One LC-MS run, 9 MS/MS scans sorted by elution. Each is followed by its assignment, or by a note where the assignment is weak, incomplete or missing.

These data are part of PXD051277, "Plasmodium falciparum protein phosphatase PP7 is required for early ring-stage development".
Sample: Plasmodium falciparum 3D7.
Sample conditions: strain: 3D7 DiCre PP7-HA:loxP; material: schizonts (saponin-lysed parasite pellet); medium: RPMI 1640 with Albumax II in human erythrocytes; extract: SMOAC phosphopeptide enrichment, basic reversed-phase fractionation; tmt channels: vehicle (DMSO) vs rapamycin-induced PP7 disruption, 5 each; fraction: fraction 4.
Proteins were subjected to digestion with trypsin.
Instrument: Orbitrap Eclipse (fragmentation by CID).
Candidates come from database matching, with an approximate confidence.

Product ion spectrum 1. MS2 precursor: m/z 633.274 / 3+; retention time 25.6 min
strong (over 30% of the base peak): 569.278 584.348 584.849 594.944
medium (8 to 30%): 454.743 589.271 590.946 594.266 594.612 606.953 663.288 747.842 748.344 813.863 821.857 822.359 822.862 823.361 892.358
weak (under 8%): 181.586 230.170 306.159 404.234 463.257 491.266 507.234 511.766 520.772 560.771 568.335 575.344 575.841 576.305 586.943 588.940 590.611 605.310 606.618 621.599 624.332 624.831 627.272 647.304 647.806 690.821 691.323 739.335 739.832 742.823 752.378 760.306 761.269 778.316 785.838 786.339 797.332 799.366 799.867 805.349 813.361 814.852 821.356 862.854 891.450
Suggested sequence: (tmt)-SSSNFRNDS(ph)SSNMR (prob. 0.90) or (tmt)-SSSNFRNDSS(ph)SNMR (prob. 0.05)
Elemental formula: C68[13C]4H118N24[15N]O31PS; Intensity explained: 31%; Cleavages seen: 10 of 13; Specificity: one end was not made by the enzyme
Labelled peaks for the first candidate: 230.170 intact tag, 306.159 y2, 404.234 b2, 454.743 b6^2, 491.266 b3, 507.234 y4, 511.766 b7^2, 560.771 b8-NH3^2, 569.278 b8^2, 594.266 y5, 605.310 b4, 627.272 precursor-H2O^3, 647.304 b10-H3PO4^2, 663.288 y6-H3PO4, 690.821 b11-H3PO4^2, 691.323 b11-H3PO4^2+i, 747.842 b12-H3PO4^2, 748.344 b12-H3PO4^2+i, 752.378 b5, 761.269 y6, 778.316 y7-H3PO4, 813.361 b13-H3PO4^2, 813.863 b13-H3PO4^2+i, 891.450 b6-NH3, 892.358 y8-H3PO4

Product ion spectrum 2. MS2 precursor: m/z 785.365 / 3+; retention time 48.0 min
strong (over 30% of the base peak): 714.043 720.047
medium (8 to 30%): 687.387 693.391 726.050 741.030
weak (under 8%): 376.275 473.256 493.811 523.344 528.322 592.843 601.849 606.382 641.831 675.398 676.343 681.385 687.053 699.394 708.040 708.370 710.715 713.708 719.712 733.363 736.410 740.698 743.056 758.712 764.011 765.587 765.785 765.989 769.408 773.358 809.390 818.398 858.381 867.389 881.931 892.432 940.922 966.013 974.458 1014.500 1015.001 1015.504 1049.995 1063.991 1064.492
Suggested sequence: (tmt)-NEK(tmt)RS(ph)ES(ph)NST(ph)FK(tmt) (prob. 0.50) or (tmt)-NEK(tmt)RS(ph)ES(ph)NS(ph)TFK(tmt) (prob. 0.35)
Labelled peaks for the first candidate: 376.275 y1, 473.256 b2, 493.811 b4^2, 523.344 y2, 528.322 b5-H3PO4^2, 592.843 b6-H3PO4^2, 606.382 y3-H3PO4, 641.831 b6^2, 676.343 b7-H3PO4^2, 733.363 b8-H3PO4^2, 867.389 b10-H3PO4^2, 892.432 y10-H3PO4^2, 940.922 b11-H3PO4^2, 974.458 y6-H3PO4

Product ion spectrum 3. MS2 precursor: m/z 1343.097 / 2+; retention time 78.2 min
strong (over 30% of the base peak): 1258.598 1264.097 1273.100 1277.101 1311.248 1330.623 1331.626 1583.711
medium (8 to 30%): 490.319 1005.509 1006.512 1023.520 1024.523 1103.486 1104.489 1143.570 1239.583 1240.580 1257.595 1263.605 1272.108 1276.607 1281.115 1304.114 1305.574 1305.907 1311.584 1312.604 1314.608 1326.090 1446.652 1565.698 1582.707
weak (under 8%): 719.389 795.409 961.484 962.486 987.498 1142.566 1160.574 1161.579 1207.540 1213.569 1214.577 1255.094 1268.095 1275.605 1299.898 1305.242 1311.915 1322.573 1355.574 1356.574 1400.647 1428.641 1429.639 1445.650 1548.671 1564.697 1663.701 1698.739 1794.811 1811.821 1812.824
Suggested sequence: (tmt)-TTSFELDHN(deam)GNNY(ph)YNDNK(tmt) (prob. 0.70)
Labelled peaks: 490.319 y2, 719.389 y4, 795.409 b5, 1005.509 b7-H2O, 1006.512 b7-H2O+i, 1023.520 b7, 1024.523 b7+i, 1142.566 b8-H2O, 1143.570 b8-H2O+i, 1160.574 b8, 1161.579 b8+i, 1257.595 b9-H2O, 1258.598 b9-H2O+i, 1275.605 b9, 1276.607 b9+i, 1314.608 b10-H2O, 1429.639 b11-NH3

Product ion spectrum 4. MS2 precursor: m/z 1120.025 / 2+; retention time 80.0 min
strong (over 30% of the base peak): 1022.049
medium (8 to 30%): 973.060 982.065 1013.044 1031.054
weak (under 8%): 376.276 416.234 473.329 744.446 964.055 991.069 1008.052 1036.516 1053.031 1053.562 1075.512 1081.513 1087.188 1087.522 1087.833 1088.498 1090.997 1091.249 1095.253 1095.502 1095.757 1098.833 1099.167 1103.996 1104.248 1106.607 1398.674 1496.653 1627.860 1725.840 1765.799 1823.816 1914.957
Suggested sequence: (tmt)-ADS(ph)IK(tmt)S(ph)SNS(ph)FQK(tmt) (prob. 0.30) or (tmt)-ADS(ph)IK(tmt)SS(ph)NS(ph)FQK(tmt) (prob. 0.25) or (tmt)-ADS(ph)IK(tmt)S(ph)S(ph)NSFQK(tmt) (prob. 0.20)
Labelled peaks for the first candidate: 376.276 y1, 416.234 b2, 1053.562 b5, 1088.498 y7-H3PO4, 1725.840 y10-H3PO4, 1765.799 b11-H3PO4, 1823.816 y10

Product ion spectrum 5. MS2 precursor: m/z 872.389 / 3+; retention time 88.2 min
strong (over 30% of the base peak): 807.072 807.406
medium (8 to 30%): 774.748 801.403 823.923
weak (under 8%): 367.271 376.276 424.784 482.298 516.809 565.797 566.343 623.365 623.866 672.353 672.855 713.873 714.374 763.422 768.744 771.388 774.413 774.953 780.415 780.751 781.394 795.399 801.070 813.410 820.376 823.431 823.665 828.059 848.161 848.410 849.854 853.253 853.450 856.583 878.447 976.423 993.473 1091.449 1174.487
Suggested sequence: (tmt)-LS(ph)TYSDDT(ph)NVS(ph)DDK(tmt)K(tmt) (prob. 0.45) or (tmt)-LSTYS(ph)DDT(ph)NVS(ph)DDK(tmt)K(tmt) (prob. 0.20) or (tmt)-LST(ph)YSDDT(ph)NVS(ph)DDK(tmt)K(tmt) (prob. 0.20)
Labelled peaks for the first candidate: 367.271 y2^2, 376.276 y1, 424.784 y3^2, 482.298 y4^2, 516.809 y5-H3PO4^2, 565.797 y5^2, 566.343 y6-H3PO4^2, 623.365 y7-H3PO4^2, 623.866 y7-H3PO4^2+i, 672.353 y7^2, 672.855 y7^2+i, 713.873 y8-H3PO4^2, 714.374 y8-H3PO4^2+i, 763.422 b5-H3PO4, 771.388 y9-H3PO4^2, 820.376 y9^2, 878.447 b6-H3PO4, 976.423 b6, 993.473 b7-H3PO4, 1091.449 b7, 1174.487 b8-H3PO4

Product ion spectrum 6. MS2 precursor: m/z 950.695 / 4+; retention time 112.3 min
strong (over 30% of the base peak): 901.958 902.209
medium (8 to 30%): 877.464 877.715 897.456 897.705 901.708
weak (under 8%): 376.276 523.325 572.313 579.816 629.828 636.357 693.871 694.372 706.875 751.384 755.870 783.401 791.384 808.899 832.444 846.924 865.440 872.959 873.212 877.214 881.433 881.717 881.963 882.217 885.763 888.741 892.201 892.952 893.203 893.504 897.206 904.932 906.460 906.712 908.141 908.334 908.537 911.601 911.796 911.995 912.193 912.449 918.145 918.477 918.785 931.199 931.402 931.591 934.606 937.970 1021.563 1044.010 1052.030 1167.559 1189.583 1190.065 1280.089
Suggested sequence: (tmt)-HNIIGEQHLDDDLLS(ph)S(ph)IHDDNS(ph)EK(tmt)K(tmt) (prob. 0.90)
Elemental formula: C144[13C]12H253N39[15N]3O61P3; Intensity explained: 11%; Cleavages seen: 12 of 24
Labelled peaks: 376.276 y1, 523.325 y5-H3PO4^2, 572.313 y5^2, 579.816 b8^2, 629.828 y6^2, 636.357 b9^2, 693.871 b10^2, 694.372 b10^2+i, 706.875 y8-H3PO4^2, 751.384 b11^2, 755.870 y8^2, 808.899 b12^2, 846.924 y10-H3PO4^2, 865.440 b13^2, 893.504 b6, 931.591 y4-H3PO4, 1021.563 b7, 1280.089 b20-H3PO4^2

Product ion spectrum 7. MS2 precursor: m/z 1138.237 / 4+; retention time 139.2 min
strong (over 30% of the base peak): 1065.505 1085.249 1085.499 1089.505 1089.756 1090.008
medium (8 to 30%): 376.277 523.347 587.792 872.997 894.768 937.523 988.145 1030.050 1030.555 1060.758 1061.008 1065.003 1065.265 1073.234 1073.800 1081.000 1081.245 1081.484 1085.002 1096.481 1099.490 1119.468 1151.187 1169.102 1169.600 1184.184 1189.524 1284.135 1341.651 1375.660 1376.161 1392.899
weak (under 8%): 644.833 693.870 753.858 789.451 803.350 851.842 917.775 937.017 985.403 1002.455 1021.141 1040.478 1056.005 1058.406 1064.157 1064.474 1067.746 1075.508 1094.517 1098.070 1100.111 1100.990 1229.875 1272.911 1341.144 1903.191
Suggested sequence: (tmt)-NSSHLYNEIVK(tmt)EGEYDNDDS(ph)PNFDEDS(ph)S(ph)QFK(tmt) (prob. 0.85)
Elemental formula: C178[13C]12H283N43[15N]3O77P3; Intensity explained: 21%; Cleavages seen: 10 of 30
Labelled peaks: 376.277 y1, 523.347 y2, 587.792 b8^2, 693.870 b10^2, 851.842 y11^2, 937.017 b12^2, 985.403 y5, 1002.455 y6-H3PO4, 1030.050 b14^2, 1030.555 b14^2+i, 1058.406 y15-H3PO4^2, 1169.102 b16^2, 1169.600 b16^2+i, 1341.144 b19^2, 1341.651 b19^2+i, 1375.660 b20-H3PO4^2, 1376.161 b20-H3PO4^2+i

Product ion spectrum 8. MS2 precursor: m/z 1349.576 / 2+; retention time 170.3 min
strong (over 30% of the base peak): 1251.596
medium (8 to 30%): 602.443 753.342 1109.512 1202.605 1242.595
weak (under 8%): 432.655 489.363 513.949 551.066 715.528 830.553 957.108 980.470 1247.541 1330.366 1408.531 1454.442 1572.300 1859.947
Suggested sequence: (tmt)-NYMDNLES(ph)S(ph)T(ph)EDDIIIK(tmt) (prob. 0.85)
Elemental formula: C100[13C]8H177N22[15N]2O47P3S; Intensity explained: 20%; Cleavages seen: 7 of 16
Labelled peaks: 489.363 y2, 602.443 y3, 715.528 y4, 753.342 b4, 830.553 y5, 980.470 b6, 1109.512 b7

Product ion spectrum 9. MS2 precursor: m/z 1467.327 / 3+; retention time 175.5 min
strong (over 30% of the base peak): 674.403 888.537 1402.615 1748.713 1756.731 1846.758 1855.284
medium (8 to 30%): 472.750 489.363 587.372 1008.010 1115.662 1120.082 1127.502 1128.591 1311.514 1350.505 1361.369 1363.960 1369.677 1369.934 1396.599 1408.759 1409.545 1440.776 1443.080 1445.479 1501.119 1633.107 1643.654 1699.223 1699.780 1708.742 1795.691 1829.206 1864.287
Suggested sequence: (tmt)-IADS(ph)TNDNNS(ph)ELNS(ph)SIQINDNVNDDINITISPNK(tmt) (prob. 0.10) or (tmt)-IADS(ph)TNDNNS(ph)ELNSS(ph)IQINDNVNDDINITISPNK(tmt) (prob. 0.10) or (tmt)-IADS(ph)TNDNNSELNS(ph)S(ph)IQINDNVNDDINITISPNK(tmt) (prob. 0.05) or (tmt)-IADSTNDNNS(ph)ELNS(ph)S(ph)IQINDNVNDDINITISPNK(tmt) (prob. 0.05)
Labelled peaks for the first candidate: 587.372 y3, 674.403 y4, 888.537 y6, 1008.010 y16^2, 1115.662 y8, 1120.082 y18-NH3^2, 1128.591 y18^2